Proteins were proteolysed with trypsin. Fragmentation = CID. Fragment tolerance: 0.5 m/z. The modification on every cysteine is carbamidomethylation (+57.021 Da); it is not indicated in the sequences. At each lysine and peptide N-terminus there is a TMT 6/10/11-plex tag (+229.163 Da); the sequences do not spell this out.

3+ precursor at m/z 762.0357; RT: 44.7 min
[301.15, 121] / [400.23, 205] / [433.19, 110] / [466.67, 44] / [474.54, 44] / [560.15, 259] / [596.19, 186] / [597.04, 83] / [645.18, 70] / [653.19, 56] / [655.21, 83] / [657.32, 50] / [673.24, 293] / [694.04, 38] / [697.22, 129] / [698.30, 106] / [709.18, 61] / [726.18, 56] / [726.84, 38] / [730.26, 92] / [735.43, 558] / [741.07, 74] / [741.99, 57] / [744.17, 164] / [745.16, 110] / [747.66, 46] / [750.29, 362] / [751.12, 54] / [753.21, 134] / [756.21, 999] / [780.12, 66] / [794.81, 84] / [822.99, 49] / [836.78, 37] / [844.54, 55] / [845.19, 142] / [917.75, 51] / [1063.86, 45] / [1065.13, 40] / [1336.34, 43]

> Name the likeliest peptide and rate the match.
TSFEYNSYDNHTYGK (0.99)

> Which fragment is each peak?
756.21 (precursor-H2O³⁺); 400.23 (b2-H2O); 596.19 (y3); 845.19 (b12²⁺); 697.22 (y4); 433.19 (y2); 794.81 (b11²⁺); 597.04 (y3 13C); 657.32 (y9²⁺); 474.54 (y6²⁺); 1336.34 (b9); 694.04 (b4)

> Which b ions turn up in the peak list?
b4, b9, b11 and b12.

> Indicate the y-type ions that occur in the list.
y2, y3, y4, y6 and y9.